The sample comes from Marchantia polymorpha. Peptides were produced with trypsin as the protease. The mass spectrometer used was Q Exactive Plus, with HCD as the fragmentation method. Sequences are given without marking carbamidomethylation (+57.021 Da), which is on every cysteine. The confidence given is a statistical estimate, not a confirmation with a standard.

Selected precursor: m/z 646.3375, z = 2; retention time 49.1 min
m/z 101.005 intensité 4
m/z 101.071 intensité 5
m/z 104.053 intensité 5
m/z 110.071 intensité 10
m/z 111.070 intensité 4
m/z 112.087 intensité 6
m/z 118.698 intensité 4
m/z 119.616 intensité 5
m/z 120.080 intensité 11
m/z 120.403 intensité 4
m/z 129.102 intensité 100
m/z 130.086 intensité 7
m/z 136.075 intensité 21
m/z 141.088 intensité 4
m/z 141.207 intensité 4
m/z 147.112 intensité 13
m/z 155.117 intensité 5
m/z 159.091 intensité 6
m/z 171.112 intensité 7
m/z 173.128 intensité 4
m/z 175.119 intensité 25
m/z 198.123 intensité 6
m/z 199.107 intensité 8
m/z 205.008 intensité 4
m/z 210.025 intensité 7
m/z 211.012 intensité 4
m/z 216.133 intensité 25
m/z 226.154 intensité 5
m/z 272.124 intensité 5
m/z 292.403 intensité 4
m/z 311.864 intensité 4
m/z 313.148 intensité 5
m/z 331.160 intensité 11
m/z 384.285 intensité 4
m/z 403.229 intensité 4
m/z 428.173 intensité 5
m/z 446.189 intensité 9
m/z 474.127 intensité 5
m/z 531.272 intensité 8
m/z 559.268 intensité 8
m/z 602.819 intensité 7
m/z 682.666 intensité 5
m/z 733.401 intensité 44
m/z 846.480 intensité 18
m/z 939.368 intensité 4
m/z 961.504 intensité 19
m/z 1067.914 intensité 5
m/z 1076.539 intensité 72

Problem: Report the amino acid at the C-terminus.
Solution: Arginine [R].

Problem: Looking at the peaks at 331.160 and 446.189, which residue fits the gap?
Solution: The step is 115.029; aspartate (D) has residue mass 115.027 and matches it.

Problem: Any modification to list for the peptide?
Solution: No, none to report.

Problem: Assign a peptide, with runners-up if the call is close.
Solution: SKDDISCIVVR
How sure: 0.99
Not ruled out: -

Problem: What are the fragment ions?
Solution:
y1	175.119
y6	733.401
y7	846.480
y8	961.504
y9	1076.539
y10²⁺	602.819
b2	216.133
b3	331.160
b4	446.189
b5	559.268
b2-H2O	198.123
b2-NH3	199.107
b3-H2O	313.148
b4-H2O	428.173
a5	531.272
imm R-NH3	112.087

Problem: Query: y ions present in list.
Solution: y1, y6, y7, y8, y9 and y10.

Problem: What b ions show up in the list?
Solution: b2, b3, b4 and b5.

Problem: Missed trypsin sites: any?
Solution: 1 altogether: after K2.